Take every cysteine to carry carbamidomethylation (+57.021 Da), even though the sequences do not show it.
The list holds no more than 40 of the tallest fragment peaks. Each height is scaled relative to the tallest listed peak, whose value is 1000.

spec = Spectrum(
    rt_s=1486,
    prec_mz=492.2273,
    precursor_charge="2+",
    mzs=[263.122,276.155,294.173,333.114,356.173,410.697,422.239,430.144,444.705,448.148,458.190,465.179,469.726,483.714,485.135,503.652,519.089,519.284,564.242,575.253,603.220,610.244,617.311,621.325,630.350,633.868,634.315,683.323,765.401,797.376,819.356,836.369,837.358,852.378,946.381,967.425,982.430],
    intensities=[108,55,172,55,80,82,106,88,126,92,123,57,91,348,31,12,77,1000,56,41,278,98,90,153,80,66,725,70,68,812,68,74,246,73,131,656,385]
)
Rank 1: WYDPGAFK, almost certain, 99%
Mods: none; Formula: C49H62N10O12; Theoretical neutral mass: 982.4549 Da; Mass error: -15.1 ppm; Explained intensity: 49%; Bonds covered: 5 of 7; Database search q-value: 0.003; Source protein: Amino acid permease/ SLC12A domain-containing protein (PDIGIT_LOCUS15159, A0A9W4XSH6); Residues: 243-250
Matched peaks:
mz,ion
422.239,y4+
465.179,b3+
483.714,parent-NH3++
519.284,y5+
634.315,y6+
797.376,y7+
819.356,b7-H2O+
837.358,b7+

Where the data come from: In terms of species, the sample is from Periconia digitata. Experimental condition: strain: Y3 (CNCM I-4278); material: mycelium. Digested with trypsin. What were the spectra measured on? timsTOF Pro.